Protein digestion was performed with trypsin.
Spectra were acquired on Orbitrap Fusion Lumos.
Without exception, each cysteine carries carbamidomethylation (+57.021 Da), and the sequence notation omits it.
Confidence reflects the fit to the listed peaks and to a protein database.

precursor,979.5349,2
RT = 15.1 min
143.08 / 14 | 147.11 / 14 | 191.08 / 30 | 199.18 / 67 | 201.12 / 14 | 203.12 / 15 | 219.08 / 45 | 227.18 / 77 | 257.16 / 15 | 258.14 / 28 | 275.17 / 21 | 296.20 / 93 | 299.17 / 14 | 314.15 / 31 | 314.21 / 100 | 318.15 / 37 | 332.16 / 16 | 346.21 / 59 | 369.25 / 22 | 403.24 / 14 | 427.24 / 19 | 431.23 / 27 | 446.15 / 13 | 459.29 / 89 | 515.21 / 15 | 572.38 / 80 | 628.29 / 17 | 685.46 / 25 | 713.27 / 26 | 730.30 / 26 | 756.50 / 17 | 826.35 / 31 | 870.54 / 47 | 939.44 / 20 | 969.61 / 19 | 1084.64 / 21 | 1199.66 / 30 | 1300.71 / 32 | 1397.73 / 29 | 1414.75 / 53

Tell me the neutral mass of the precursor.
That works out to 1957.055 Da: (m/z − 1.00728) × 2.

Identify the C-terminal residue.
That is lysine (K).

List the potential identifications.
ILSMVNTDDVNAIILAQK
Assignment confidence: very strong

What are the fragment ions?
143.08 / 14 ? | 147.11 / 14 y_1 | 191.08 / 30 int SM-CO | 199.18 / 67 a_2 | 201.12 / 14 int LS | 203.12 / 15 ? | 219.08 / 45 int SM | 227.18 / 77 b_2 | 257.16 / 15 y_2-H2O | 258.14 / 28 y_2-NH3 | 275.17 / 21 y_2 | 296.20 / 93 b_3-H2O | 299.17 / 14 int NAI | 314.15 / 31 int LSM-H2O | 314.21 / 100 b_3 | 318.15 / 37 int SMV | 332.16 / 16 int LSM | 346.21 / 59 y_3 | 369.25 / 22 ? | 403.24 / 14 ? | 427.24 / 19 b_4-H2O | 431.23 / 27 int LSMV | 446.15 / 13 int NTDD | 459.29 / 89 y_4 | 515.21 / 15 ? | 572.38 / 80 y_5 | 628.29 / 17 ? | 685.46 / 25 y_6 | 713.27 / 26 ? | 730.30 / 26 ? | 756.50 / 17 y_7 | 826.35 / 31 ? | 870.54 / 47 y_8 | 939.44 / 20 ? | 969.61 / 19 y_9 | 1084.64 / 21 y_10 | 1199.66 / 30 y_11 | 1300.71 / 32 y_12 | 1397.73 / 29 y_13-NH3 | 1414.75 / 53 y_13

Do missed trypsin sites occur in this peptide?
None.